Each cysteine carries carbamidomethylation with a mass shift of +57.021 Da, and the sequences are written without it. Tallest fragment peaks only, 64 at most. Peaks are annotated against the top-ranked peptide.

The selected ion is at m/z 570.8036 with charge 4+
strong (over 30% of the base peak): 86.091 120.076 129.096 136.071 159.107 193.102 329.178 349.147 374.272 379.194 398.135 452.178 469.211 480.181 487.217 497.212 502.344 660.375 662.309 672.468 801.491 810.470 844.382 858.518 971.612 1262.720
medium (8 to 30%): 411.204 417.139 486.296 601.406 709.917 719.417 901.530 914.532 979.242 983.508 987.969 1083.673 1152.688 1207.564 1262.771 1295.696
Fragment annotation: 374.272 (y3 +KVK) | 502.344 (y4 +Q) | 601.406 (y5 +V) | 801.491 (y7 +EA) | 858.518 (y8 +G) | 971.612 (y9 +I) | 486.296 (y9++) | 1262.720 (y11 +YQ) | 660.375 (y12++ +G) | 709.917 (y13++ +V) | 398.135 (b4-H2O) | 497.212 (b5-H2O) | 844.382 (b8-H2O)
ID: EDNGVFLSVGYQIGEAVQKVK
Posterior probability: 90%
Modified residues: none | Share of listed intensity explained: 41% | Cleavages seen: 9 of 20 | Observed mass: 2279.185 Da | Specificity: one end was not made by the enzyme | Order not shown by the fragments: E1-S8, Y11-Q12, E15-A16, K19-K21

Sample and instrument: The enzyme used for digestion was trypsin.